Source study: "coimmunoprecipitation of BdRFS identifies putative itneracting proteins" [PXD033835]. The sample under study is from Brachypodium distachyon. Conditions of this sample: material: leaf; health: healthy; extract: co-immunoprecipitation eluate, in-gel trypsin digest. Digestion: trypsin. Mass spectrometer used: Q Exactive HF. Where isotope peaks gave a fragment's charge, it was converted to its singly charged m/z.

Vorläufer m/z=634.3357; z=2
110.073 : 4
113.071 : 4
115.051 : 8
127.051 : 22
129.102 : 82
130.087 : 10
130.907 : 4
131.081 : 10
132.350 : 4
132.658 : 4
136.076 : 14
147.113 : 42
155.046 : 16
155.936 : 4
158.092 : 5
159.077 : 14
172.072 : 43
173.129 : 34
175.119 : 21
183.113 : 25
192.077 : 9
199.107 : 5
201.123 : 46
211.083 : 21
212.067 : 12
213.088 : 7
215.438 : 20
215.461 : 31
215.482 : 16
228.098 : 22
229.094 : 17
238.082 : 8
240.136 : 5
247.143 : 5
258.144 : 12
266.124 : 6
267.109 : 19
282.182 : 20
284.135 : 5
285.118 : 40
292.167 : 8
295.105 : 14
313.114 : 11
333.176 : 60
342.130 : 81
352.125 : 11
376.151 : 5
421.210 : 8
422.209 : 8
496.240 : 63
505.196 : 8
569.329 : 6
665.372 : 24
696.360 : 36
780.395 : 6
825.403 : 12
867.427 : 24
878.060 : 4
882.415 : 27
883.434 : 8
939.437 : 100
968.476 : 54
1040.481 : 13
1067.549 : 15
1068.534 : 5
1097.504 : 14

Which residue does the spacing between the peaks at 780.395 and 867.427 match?
Observed difference: 87.032. Matching residue: serine (S). Residue mass: 87.032.

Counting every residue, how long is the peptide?
12 residues in total.

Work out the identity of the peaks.
158.09 (y1-NH3), 173.13 (a2), 175.12 (y1), 183.11 (b2-H2O), 201.12 (b2), 282.18 (b3-H2O), 665.37 (y6), 780.40 (y7), 867.43 (y8), 968.48 (y9), 1067.55 (y10)

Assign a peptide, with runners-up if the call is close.
VTVTSDGAFSKR - near certain, 99%

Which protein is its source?
Uncharacterized protein (LOC100833661, I1GR80), residues 74 to 85; number of other genes with the same peptide: 1.

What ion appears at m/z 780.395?
m/z 780.395 is assigned as y7, that is, the last 7 residues (DGAFSKR), charge 1+.

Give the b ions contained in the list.
b2.